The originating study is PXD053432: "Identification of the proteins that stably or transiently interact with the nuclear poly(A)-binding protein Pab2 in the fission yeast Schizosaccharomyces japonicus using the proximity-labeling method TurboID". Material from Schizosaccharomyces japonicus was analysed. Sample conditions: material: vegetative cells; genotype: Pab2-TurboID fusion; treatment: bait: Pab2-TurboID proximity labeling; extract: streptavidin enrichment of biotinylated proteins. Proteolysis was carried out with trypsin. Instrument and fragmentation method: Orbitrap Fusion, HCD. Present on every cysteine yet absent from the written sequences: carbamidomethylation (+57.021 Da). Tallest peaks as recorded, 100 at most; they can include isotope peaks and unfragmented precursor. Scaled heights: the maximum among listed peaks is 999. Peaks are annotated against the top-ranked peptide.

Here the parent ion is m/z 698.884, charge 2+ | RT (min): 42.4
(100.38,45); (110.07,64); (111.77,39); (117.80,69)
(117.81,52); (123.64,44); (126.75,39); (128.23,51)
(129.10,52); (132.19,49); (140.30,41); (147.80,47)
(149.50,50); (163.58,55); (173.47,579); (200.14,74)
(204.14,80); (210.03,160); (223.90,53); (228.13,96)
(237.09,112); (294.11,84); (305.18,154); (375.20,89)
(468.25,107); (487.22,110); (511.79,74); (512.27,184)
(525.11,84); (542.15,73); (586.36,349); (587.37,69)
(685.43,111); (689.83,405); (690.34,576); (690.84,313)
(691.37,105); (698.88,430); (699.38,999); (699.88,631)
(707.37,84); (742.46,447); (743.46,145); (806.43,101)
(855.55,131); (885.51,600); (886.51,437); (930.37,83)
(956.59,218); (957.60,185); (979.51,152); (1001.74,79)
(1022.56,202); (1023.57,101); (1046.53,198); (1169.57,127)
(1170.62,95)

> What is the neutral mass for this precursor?
Taking the proton mass 1.00728 off the m/z and then multiplying by 2 gives 1395.753 Da.

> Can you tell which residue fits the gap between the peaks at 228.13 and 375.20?
The match is phenylalanine (F): gap 147.07, residue mass 147.07.

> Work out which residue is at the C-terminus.
Lysine [K].

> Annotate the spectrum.
- y2 +GK, 204.14
- y3 +T, 305.18
- y8, 885.51
- y9 +H, 1022.56
- y9²⁺, 511.79
- b2 +NL, 228.13
- b3 +F, 375.20
- b4 +H, 512.27
- b8, 979.51
- y1-H2O, 129.10
- a2, 200.14
- p²⁺, 698.88
- internal-PEQL, 468.25
- immonium H, 110.07
- y8 isotope, 886.51
- y9 isotope, 1023.57

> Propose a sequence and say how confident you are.
NLFHPEQLITGK, firm, 99%

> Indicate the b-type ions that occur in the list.
b2, b3, b4 and b8.